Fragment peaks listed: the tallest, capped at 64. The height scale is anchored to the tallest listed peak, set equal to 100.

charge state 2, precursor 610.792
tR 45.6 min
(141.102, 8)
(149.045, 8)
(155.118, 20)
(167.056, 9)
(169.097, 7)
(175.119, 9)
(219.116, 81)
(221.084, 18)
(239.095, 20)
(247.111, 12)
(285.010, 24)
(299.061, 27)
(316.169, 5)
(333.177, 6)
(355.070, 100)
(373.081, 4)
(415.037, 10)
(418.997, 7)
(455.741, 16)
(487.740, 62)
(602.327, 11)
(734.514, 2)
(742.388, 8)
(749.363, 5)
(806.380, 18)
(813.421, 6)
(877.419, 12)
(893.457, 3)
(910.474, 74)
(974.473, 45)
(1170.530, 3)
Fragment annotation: [(141.102, "int(PA-28)"), (169.097, "int(PA)"), (175.119, "y(1)"), (219.116, "a(2)"), (247.111, "b(2)"), (316.169, "a(3)"), (455.741, "y(10)-64^2"), (487.740, "y(10)^2"), (602.327, "y(6)"), (742.388, "y(8)-64"), (749.363, "y(7)"), (806.380, "y(8)"), (813.421, "y(9)-64"), (877.419, "y(9)"), (910.474, "y(10)-64"), (974.473, "y(10)")]
Top hit: M[Oxidation]VPAGM[Oxidation]GAGLER
Reliability: secure, 99%
Close rivals: none close
Mods: oxidation on M1 and oxidation on M6
Molecular formula: C49H85N15O17S2
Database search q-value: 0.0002
Protein match: Heterogeneous nuclear ribonucleoprotein M (HNRNPM, P52272)
Species: Homo sapiens
Stretches of unproven order: M1-V2, G7-E11

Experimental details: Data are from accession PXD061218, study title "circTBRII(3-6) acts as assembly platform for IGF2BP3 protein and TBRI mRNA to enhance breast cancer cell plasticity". Sample species: Homo sapiens. Recorded for this sample: strain: MDA-MB-231; material: cell lysate; extract: RNA pull-down with biotinylated antisense probe, on-bead tryptic digest. Proteolytic enzyme: trypsin. How were the spectra acquired? On Orbitrap Exploris 480, using HCD.